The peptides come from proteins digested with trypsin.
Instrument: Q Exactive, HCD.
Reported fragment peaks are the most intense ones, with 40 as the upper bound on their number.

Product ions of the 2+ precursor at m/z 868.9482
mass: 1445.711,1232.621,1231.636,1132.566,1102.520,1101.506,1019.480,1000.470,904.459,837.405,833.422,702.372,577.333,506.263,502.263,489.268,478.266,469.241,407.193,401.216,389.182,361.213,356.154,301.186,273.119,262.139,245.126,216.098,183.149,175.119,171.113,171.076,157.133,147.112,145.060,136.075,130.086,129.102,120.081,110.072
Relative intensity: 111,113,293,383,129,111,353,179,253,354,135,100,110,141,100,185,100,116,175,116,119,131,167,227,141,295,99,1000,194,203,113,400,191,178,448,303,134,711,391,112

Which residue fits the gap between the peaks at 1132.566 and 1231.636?
Here the gap is 99.070, a match for valine (V) with its residue mass of 99.068.

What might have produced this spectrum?
1) KYDVVIDAMSITPER	0.99

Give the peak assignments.
175.119 y1
401.216 y3
502.263 y4
702.372 y6
833.422 y7
904.459 y8
1019.480 y9
1132.566 y10
1231.636 y11
1445.711 y13
407.193 b3
506.263 b4
389.182 b3-H2O
478.266 a4
136.075 imm. Y

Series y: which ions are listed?
y1, y3, y4, y6, y7, y8, y9, y10, y11 and y13.

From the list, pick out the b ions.
b3 and b4.